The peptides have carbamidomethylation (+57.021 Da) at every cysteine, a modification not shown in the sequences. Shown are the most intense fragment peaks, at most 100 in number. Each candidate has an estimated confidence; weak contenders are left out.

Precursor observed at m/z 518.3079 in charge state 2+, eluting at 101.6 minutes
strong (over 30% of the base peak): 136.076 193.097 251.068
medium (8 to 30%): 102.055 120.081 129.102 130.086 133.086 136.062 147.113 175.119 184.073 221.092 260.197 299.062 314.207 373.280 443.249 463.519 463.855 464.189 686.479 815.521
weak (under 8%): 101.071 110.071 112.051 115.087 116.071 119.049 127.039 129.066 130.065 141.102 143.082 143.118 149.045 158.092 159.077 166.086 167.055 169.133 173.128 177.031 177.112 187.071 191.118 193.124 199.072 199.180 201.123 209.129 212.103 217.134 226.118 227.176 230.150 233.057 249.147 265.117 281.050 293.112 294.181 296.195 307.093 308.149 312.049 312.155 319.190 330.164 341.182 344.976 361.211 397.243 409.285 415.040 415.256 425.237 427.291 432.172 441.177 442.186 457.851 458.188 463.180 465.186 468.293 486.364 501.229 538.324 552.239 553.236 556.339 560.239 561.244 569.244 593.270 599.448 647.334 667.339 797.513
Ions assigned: 147.11 y1+ +K; 260.20 y2+ +L; 373.28 y3+ +L; 486.36 y4+ +I; 599.45 y5+ +L; 686.48 y6+ +S; 815.52 y7+ +E; 221.09 b2+ +GY; 129.10 y1-H2O+; 130.09 y1-NH3+; 797.51 y7-H2O+; 193.10 a2+; 296.20 internal-SLI-H2O; 312.16 internal-ESL-H2O; 314.21 internal-SLI; 330.16 internal-ESL; 427.29 internal-SLIL; 443.25 internal-ESLI; 102.06 E immonium; 136.08 Y immonium
Leading candidate: GYESLILLK
Match confidence: confident
Modified residues: none; Elemental formula: C49H82N10O14; Precursor mass error: +0.0 ppm; Explained intensity: 48%; Cleavages seen: 7 of 8; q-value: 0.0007; Observed mass: 1034.601 Da

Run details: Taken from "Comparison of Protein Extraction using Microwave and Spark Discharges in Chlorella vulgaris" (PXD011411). The sample analysed here came from Chlorella vulgaris. The study compares protein extraction from the green alga Chlorella vulgaris by classical microwave treatment and by a self-developed spark discharge (plasma), and looks at protein modifications to judge which method is gentler. Proteins were recovered from the supernatant and the pellet, processed either directly after treatment or after 2 h incubation on ice. Enzymatic digestion was performed using trypsin. Note that the data were acquired on Q Exactive with HCD fragmentation.